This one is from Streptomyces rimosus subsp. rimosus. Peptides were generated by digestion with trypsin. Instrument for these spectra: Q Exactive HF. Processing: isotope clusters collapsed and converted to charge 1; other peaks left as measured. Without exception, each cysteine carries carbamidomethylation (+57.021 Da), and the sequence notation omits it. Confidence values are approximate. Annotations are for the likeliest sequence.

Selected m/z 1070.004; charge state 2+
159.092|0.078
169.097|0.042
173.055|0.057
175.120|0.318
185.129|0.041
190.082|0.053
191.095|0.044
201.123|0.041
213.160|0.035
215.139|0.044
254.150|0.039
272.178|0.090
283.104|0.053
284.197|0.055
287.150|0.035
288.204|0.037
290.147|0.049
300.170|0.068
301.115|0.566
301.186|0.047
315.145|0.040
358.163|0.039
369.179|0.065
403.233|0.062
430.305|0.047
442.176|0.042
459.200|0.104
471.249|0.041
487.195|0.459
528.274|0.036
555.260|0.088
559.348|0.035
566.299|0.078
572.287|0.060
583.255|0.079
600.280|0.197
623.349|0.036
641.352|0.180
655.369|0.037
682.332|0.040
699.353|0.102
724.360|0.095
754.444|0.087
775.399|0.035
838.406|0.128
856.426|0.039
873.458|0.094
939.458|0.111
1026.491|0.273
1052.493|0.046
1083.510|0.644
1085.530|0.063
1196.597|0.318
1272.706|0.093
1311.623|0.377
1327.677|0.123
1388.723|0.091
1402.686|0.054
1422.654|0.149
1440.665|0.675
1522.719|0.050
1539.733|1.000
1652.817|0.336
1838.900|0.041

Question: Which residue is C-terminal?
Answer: R = arginine.

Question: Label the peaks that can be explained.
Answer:
1539.733  y14
1440.665  y13
1083.510  y10
301.115  b3
487.195  b4
1311.623  y12
1652.817  y15
1196.597  y11
175.120  y1
1026.491  y9
600.280  b5
1422.654  y13-H2O
838.406  y7
939.458  y8
459.200  a4
699.353  b6
724.360  y6
272.178  internal WI-CO
583.255  b5-NH3
566.299  y4
159.092  Imm-W
300.170  internal WI
403.233  y3
572.287  a5
173.055  b2
283.104  b3-H2O
1522.719  y14-NH3
290.147  y2
1838.900  y16
315.145  internal QW
358.163  internal EDL
287.150  internal QW-CO
213.160  internal IV

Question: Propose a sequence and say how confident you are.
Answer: DGQWIVEDLGSTNGTYLDR (0.99)

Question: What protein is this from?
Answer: FHA domain-containing protein FhaB (fhaB2, A0ABY3Z270), residues 131 to 149.

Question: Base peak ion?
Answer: The annotation at m/z 1539.733 is y14, which stands for the last 14 residues (VEDLGSTNGTYLDR), charge 1+.